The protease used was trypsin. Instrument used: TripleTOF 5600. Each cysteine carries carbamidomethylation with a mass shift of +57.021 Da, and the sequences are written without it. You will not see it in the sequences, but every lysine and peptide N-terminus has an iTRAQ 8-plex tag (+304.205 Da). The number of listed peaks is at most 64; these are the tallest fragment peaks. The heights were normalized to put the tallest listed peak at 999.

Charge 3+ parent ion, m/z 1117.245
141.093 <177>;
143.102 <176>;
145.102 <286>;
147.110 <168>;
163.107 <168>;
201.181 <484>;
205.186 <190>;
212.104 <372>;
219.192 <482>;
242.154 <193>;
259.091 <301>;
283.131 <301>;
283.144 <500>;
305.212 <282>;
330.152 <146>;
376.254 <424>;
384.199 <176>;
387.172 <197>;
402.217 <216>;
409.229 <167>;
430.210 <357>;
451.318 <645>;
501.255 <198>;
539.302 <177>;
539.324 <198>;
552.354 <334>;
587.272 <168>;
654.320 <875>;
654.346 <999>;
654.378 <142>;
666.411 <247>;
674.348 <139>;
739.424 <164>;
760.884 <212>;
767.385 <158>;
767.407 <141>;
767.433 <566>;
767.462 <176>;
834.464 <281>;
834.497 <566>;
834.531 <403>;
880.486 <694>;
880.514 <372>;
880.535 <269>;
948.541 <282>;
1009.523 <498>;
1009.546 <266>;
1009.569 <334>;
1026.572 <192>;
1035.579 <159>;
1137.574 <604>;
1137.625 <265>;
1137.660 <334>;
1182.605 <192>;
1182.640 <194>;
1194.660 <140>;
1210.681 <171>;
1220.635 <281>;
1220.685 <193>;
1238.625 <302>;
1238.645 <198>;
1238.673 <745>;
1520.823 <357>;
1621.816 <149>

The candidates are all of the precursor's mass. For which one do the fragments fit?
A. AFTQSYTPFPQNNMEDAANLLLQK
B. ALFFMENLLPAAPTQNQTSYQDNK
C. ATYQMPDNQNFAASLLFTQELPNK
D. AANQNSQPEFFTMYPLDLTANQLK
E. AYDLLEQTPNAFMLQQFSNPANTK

E

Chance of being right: 99%
Ion assignments: 451.318 y1 | 552.354 y2 | 666.411 y3 | 834.497 y5 | 948.541 y6 | 1035.579 y7 | 1182.640 y8 | 376.254 b1 | 539.324 b2 | 654.346 b3 | 767.433 b4 | 880.514 b5 | 1009.546 b6 | 1137.625 b7 | 1238.645 b8 | 1520.823 b11 | 409.229 y5-NH3^2+ | 767.407 y11-H2O^2+ | 1220.635 b8-H2O | 739.424 a4 | 1210.681 a8 | 283.144 int PNA | 430.210 int PNAF | 501.255 int MLQQ | 305.212 cleaved tag